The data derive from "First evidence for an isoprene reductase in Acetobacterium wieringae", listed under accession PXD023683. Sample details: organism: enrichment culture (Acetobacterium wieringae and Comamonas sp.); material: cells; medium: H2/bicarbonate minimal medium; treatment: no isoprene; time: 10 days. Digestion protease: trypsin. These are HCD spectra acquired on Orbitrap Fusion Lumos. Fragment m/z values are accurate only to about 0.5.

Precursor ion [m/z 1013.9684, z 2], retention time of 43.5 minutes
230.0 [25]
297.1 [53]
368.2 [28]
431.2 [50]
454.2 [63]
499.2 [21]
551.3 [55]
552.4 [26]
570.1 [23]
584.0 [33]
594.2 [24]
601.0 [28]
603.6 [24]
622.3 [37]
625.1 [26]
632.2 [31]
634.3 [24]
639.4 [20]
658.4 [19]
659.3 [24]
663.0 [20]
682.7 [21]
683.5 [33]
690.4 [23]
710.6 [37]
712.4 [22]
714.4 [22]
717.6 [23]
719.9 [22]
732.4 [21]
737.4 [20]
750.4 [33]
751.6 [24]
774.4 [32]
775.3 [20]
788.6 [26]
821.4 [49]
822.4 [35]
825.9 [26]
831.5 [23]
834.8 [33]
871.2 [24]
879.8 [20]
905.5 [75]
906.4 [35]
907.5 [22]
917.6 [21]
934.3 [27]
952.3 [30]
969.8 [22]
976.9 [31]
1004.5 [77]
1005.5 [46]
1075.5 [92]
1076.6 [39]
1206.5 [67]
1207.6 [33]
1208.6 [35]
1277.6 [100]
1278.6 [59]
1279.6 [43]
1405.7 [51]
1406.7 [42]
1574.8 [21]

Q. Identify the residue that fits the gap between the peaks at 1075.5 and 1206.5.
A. With a residue mass of 131.0, methionine (M) matches the gap of 131.0.

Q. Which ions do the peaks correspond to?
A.
y4: 431.2
y6: 659.3
y7: 774.4
y8: 905.5
y9: 1004.5
y10: 1075.5
y11: 1206.5
y12: 1277.6
y12²⁺: 639.4
y13: 1405.7
b5: 454.2
b6: 551.3
b7: 622.3
b8: 750.4
b9: 821.4
b10: 952.3
b8-H2O: 732.4
b10-H2O: 934.3
b6 isotope: 552.4
y7 isotope: 775.3
y8 isotope: 906.4
y9 isotope: 1005.5
y10 isotope: 1076.6
y11 isotope: 1207.6
y12 isotope: 1278.6
y13 isotope: 1406.7

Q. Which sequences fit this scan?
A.
- [-17.0265]-QIGGDPAQAMAVMDEVAQGR 99%

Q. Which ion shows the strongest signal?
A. m/z: 1277.6 | Ion: y12 | Description: the last 12 residues (AMAVMDEVAQGR), charge 1+

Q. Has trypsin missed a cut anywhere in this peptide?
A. No site was missed.

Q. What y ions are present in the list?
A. y4, y6, y7, y8, y9, y10, y11, y12 and y13.

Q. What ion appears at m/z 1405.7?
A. The peak at m/z 1405.7 comes from y13, that is, the last 13 residues (QAMAVMDEVAQGR), charge 1+.